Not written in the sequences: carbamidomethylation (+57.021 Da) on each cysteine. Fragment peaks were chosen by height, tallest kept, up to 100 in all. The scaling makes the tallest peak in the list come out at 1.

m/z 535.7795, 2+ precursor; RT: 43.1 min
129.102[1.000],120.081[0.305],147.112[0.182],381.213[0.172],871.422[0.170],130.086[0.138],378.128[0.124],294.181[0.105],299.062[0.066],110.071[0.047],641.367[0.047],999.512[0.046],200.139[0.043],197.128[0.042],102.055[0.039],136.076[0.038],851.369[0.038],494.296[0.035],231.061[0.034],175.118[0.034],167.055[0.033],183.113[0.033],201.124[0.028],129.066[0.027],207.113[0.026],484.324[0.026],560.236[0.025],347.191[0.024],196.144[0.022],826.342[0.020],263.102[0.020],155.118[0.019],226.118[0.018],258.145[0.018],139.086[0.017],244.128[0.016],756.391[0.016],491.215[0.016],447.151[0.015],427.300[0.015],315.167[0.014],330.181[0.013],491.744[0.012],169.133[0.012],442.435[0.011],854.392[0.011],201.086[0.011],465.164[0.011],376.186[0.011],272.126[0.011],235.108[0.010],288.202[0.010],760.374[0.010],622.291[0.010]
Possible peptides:
1. AKDDFISFK, probability 99%
Elemental formula: C50H75N11O15 | Calculated mass: 1069.5444 Da | Error: +0.0 ppm | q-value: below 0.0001 | Protein match: Lipoprotein (HMPREF9195_00358, A0AA87NT64) | Location: 62-70 | Neutral mass: 1069.544 Da | Order taken from the database: none
Interpreted peaks: 120.081 immonium F; 129.102 y1-H2O+; 130.086 y1-NH3+; 147.112 y1+; 183.113 b2-NH3+; 200.139 b2+; 201.124 IS internal; 207.113 SF-CO internal; 231.061 DD internal; 235.108 SF internal; 244.128 KD internal; 263.102 DF internal; 294.181 y2+; 315.167 b3+; 376.186 DFI internal; 378.128 DDF internal; 381.213 y3+; 491.215 DDFI internal; 491.744 y8-NH3++; 494.296 y4+; 560.236 b5-NH3+; 641.367 y5+; 756.391 y6+; 854.392 y7-NH3+; 871.422 y7+; 999.512 y8+

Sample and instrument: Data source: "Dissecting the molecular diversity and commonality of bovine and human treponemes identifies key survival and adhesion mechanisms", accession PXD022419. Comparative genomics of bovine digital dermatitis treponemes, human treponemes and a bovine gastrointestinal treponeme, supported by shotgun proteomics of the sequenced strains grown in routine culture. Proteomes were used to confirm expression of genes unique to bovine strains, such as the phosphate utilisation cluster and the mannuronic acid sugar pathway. Conditions of this sample: material: cell pellet. Proteolysis was carried out with trypsin. Spectra were acquired on Q Exactive.